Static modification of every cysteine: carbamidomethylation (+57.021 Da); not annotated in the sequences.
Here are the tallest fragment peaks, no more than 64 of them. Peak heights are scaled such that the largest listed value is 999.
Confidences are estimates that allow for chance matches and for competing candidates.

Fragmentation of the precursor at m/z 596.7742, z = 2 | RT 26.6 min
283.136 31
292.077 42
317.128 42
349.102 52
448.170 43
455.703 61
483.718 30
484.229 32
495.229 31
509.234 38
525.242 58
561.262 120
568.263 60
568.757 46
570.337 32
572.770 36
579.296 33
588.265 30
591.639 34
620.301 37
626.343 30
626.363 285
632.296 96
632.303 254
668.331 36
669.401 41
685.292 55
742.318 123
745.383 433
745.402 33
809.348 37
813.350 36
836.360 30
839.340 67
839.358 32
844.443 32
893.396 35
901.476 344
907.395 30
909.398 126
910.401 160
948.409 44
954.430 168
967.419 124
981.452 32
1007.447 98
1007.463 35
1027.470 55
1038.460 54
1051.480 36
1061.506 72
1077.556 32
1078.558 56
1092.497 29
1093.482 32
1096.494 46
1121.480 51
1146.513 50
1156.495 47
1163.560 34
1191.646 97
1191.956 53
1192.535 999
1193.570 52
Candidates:
#1 MCGVIAADEAR (prob. 99%)
Modifications: only the fixed ones | Formula: C47H81N15O17S2 | Monoisotopic mass: 1191.5376 Da | Precursor error: -3.2 ppm | Intensity explained: 28% | Bonds covered: 6 of 10 | Order taken from the database: A7-R11
Marked peaks: 292.077 b2, 317.128 internal CGV, 349.102 b3, 448.170 b4, 561.262 b5, 588.265 p-NH3++, 632.296 b6, 632.303 y6, 745.383 y7, 844.443 y8, 901.476 y9, 1061.506 y10

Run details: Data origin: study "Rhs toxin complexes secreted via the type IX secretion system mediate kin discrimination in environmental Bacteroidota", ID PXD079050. Sample origin: Chryseobacterium nematophagum. Sample details: material: culture supernatant (secreted proteins); time: overnight culture; extract: TCA precipitation. Peptides were produced with trypsin as the protease. The spectra were recorded on timsTOF HT.